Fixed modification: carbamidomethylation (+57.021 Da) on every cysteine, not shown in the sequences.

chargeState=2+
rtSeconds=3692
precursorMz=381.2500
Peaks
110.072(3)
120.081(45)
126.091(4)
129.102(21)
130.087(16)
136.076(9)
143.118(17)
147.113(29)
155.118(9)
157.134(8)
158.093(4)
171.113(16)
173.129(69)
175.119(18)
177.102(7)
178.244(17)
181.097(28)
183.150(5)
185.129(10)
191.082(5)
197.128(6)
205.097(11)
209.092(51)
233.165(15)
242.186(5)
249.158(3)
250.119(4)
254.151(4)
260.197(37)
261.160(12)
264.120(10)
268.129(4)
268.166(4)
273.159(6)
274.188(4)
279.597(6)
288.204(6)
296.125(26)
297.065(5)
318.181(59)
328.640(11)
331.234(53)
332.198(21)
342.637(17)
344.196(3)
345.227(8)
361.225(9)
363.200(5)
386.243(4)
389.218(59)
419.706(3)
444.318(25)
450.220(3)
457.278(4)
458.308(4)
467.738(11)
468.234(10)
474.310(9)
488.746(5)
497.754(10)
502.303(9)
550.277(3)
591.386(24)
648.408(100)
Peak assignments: y1+ (147.113), y2+ (260.197), y3+ (331.234), y4+ (444.318), y5+ (591.386), y6+ (648.408), b2+ (171.113), b3+ (318.181), b5+ (502.303), y1-H2O+ (129.102), y1-NH3+ (130.087), y2-H2O+ (242.186), a2+ (143.118), a5+ (474.310), internal IA-CO (157.134), internal GF-CO (177.102), internal IA (185.129), internal GF (205.097), internal FI-CO (233.165), internal FI (261.160), internal FIA (332.198), internal GFIA (389.218), imm F (120.081)
Peptide call: LGFIALK
Match confidence: 99%
Modified residues: none
Formula: C38H64N8O8
Intensity explained: 59%
Bond coverage: 6 of 6
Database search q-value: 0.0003
Observed mass: 760.485 Da

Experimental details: The sample originates from Moorella thermoacetica ATCC 39073. The sample: strain: ATCC 39073. The protease used was trypsin. Mass spectrometer: Orbitrap Fusion Lumos. Fragmentation method: HCD.